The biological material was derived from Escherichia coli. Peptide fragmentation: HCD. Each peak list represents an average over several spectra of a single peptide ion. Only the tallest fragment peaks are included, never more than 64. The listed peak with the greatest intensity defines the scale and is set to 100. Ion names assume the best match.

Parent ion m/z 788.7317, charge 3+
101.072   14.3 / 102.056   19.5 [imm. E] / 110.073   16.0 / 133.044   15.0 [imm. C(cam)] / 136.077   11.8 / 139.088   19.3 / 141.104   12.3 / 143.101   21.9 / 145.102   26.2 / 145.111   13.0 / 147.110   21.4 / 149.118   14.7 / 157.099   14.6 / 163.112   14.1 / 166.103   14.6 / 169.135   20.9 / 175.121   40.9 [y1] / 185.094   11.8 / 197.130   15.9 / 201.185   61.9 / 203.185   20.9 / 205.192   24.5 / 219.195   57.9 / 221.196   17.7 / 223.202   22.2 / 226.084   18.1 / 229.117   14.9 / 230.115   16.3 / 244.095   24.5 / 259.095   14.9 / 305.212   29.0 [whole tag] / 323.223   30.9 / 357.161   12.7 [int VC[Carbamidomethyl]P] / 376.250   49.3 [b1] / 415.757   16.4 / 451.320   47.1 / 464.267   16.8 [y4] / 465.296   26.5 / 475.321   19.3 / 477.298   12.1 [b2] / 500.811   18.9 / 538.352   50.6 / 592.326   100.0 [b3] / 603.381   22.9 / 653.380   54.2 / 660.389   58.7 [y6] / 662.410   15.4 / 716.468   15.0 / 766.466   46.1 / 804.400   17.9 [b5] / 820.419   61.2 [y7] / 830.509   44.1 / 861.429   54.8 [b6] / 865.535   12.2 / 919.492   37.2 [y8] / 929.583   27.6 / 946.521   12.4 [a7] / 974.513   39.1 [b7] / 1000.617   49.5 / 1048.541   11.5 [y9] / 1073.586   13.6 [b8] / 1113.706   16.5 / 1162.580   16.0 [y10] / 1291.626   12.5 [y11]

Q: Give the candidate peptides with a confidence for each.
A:
#1 [iTRAQ8plex]-ATDPN[Deamidated]GIVENEVC[Carbamidomethyl]PVFAAR, probability 0.99

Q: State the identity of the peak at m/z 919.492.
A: The signal at m/z 919.492 is annotated y8: the last 8 residues (VCPVFAAR), charge 1+.